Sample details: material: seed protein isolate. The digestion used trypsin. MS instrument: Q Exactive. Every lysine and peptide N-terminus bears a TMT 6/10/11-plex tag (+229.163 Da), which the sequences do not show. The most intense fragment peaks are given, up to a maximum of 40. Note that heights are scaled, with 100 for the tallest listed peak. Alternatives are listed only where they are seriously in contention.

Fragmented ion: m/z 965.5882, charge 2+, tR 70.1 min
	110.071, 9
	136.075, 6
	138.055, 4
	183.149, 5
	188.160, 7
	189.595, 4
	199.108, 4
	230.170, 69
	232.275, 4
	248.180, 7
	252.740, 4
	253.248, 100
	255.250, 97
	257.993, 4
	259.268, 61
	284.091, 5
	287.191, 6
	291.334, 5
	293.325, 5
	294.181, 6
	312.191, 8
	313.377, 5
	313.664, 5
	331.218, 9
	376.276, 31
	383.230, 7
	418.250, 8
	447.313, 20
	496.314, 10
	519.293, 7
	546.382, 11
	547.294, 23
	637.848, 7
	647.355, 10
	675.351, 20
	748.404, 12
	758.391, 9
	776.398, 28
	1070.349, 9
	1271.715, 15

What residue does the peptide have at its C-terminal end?
K, that is, lysine.

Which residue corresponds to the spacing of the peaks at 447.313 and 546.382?
Delta = 99.069; match: valine (V) (residue mass 99.068).

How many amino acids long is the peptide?
The peptide is 14 residues long.

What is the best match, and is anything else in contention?
TSEQTPLTALIVAK
Est. probability: 0.99

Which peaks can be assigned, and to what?
tag ion (230.170), internal-TPL-H2O (294.181), internal-TPL (312.191), b1 (331.218), y1 (376.276), internal-PLTA (383.230), b2 (418.250), y2 (447.313), internal-PLTAL (496.314), a3 (519.293), y3 (546.382), b3 (547.294), a4 (647.355), b4 (675.351), a5 (748.404), b5-H2O (758.391), b5 (776.398), b10 (1271.715)

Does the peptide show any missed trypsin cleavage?
It has none.